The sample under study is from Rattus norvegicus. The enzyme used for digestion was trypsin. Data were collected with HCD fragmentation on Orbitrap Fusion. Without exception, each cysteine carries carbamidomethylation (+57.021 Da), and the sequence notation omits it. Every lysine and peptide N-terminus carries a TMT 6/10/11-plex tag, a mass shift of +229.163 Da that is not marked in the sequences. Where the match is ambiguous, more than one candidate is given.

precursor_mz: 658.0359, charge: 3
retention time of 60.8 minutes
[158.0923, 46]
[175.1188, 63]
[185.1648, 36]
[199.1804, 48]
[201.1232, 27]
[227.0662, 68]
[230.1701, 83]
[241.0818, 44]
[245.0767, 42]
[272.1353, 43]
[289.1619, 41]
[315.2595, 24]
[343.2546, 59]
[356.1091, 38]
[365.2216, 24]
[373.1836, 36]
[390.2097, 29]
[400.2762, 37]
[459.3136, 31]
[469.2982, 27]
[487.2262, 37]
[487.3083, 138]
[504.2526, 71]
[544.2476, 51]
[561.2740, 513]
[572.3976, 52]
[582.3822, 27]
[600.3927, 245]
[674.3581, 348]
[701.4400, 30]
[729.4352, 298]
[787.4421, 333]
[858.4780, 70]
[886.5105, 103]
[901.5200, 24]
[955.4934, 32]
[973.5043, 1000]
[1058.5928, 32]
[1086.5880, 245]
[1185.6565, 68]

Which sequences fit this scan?
LGSLEEDLVLIGNTGGR, very strong

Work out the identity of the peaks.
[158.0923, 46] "y1-NH3"
[175.1188, 63] "y1"
[185.1648, 36] "none"
[199.1804, 48] "none"
[201.1232, 27] "internal SL"
[227.0662, 68] "internal ED-H2O"
[230.1701, 83] "cleaved tag"
[241.0818, 44] "none"
[245.0767, 42] "internal ED"
[272.1353, 43] "y3-NH3"
[289.1619, 41] "y3"
[315.2595, 24] "a1"
[343.2546, 59] "b1"
[356.1091, 38] "none"
[365.2216, 24] "none"
[373.1836, 36] "y4-NH3"
[390.2097, 29] "y4"
[400.2762, 37] "b2"
[459.3136, 31] "a3"
[469.2982, 27] "b3-H2O"
[487.2262, 37] "y5-NH3"
[487.3083, 138] "b3"
[504.2526, 71] "y5"
[544.2476, 51] "y6-NH3"
[561.2740, 513] "y6"
[572.3976, 52] "a4"
[582.3822, 27] "b4-H2O"
[600.3927, 245] "b4"
[674.3581, 348] "y7"
[701.4400, 30] "a5"
[729.4352, 298] "b5"
[787.4421, 333] "y8"
[858.4780, 70] "b6"
[886.5105, 103] "y9"
[901.5200, 24] "none"
[955.4934, 32] "b7-H2O"
[973.5043, 1000] "b7"
[1058.5928, 32] "a8"
[1086.5880, 245] "b8"
[1185.6565, 68] "b9"

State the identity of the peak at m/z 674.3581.
Identity of m/z 674.3581: y7 - the last 7 residues (IGNTGGR), charge 1+.